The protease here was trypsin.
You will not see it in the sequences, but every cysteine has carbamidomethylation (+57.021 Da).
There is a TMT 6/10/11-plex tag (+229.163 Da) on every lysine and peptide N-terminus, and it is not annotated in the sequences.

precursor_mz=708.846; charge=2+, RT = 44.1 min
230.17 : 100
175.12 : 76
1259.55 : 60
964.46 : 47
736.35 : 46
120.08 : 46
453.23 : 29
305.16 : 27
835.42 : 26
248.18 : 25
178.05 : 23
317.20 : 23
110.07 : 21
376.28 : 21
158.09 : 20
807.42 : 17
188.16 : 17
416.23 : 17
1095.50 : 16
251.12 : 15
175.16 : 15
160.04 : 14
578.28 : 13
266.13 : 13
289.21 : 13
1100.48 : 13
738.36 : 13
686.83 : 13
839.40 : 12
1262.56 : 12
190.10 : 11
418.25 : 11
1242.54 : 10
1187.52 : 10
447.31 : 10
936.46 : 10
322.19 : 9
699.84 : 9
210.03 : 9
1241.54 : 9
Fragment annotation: 175.12: y1 +R, 322.19: y2 +F, 453.23: y3 +M, 738.36: y6 +GVE, 839.40: y7 +T, 1100.48: y9 +TC, 317.20: b1 +S, 418.25: b2 +T, 578.28: b3 +C, 736.35: b5 +TG, 835.42: b6 +V, 964.46: b7 +E, 1095.50: b8 +M, 158.09: y1-NH3, 305.16: y2-NH3, 289.21: a1, 807.42: a6, 936.46: a7, 699.84: prec-H2O++, 120.08: Imm-F, 230.17: tag ion
Candidates, best first:
#1 STCTGVEMFR	99%
Elemental formula: C56[13C]4H98N15[15N]O19S2
Calculated mass: 1415.6740 Da
Explained intensity: 64%
Backbone bonds with an ion: 9 of 9
Measured neutral mass: 1415.677 Da